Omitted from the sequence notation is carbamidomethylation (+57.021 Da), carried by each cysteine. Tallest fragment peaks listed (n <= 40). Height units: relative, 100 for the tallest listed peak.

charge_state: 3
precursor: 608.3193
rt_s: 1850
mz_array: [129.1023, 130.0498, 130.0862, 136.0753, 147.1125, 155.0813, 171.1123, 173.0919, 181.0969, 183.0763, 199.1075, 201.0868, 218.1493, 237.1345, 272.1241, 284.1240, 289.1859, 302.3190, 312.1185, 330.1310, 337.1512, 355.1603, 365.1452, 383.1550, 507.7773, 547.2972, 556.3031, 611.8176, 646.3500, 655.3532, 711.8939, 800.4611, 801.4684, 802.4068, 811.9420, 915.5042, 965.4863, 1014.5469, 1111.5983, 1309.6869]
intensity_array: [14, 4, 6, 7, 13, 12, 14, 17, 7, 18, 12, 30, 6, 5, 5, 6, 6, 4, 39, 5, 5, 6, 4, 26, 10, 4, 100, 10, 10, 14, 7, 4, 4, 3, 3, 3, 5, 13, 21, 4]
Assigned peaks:
* 147.1125 = y1 +K
* 218.1493 = y2 +A
* 289.1859 = y3 +A
* 1014.5469 = y9
* 507.7773 = y9++
* 1111.5983 = y10 +P
* 556.3031 = y10++
* 1309.6869 = y12 +PT
* 655.3532 = y12++
* 711.8939 = y13++ +L
* 811.9420 = y15++ +EA
* 201.0868 = b2 +EA
* 330.1310 = b3 +E
* 129.1023 = y1-H2O
* 130.0862 = y1-NH3
* 547.2972 = y10-H2O++
* 646.3500 = y12-H2O++
* 183.0763 = b2-H2O
* 312.1185 = b3-H2O
* 383.1550 = b4-H2O
* 173.0919 = a2
* 171.1123 = int PT-CO
* 181.0969 = int PT-H2O
* 199.1075 = int PT
* 272.1241 = int AEA
Sequence: EAEALPTPPEKELEAAK (99%)
PTMs: none
Molecular formula: C80H131N19O29
Explained intensity: 83%
Backbone bonds with an ion: 9 of 16
Order taken from the database: E1-A2, P6-T7, P9-E14

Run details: The sample analysed here came from Giardia duodenalis assemblage B. The sample: strain: WBC6; material: trophozoites; genotype: wild type (untransfected); medium: modified TYI-S-33. The proteins were cleaved with trypsin. Fragment spectra were generated by HCD and measured on Q Exactive HF.